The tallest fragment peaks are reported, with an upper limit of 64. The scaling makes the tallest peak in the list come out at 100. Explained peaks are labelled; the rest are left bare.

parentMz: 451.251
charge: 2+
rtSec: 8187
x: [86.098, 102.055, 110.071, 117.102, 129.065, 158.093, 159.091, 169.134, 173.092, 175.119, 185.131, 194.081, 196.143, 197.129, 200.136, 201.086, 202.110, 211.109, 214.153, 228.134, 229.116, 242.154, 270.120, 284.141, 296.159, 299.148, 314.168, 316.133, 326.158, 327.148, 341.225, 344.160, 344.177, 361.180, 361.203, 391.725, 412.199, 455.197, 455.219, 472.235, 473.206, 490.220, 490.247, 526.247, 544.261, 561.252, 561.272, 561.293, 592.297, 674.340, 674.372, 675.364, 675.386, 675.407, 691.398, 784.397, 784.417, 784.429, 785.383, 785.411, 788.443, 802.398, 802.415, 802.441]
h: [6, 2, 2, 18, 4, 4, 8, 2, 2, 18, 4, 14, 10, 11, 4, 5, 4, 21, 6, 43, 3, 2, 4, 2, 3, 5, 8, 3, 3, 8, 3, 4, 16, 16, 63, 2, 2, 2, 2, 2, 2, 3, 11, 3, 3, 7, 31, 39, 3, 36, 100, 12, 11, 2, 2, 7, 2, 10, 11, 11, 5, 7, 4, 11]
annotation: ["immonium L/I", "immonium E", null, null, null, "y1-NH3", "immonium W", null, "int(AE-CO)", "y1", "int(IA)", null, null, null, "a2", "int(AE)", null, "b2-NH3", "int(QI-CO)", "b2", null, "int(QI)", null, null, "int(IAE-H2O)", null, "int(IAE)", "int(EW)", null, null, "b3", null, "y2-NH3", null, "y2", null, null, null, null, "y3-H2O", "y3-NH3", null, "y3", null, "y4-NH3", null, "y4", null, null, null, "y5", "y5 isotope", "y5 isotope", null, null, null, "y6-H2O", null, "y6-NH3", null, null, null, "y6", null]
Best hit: VQIAEWR (0.99)
Modifications: none; Calculated mass: 900.4818 Da; Matched intensity: 61%; Precursor neutral mass: 900.487 Da; Order not fixed by the main ion series: none

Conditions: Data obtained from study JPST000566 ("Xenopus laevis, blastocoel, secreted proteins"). The sample was prepared from Xenopus laevis. NanoLC-MS/MS with miniaturized spray columns on Orbitrap Fusion Lumos, TripleTOF 5600 or Q Exactive. Proteolysis was carried out with trypsin.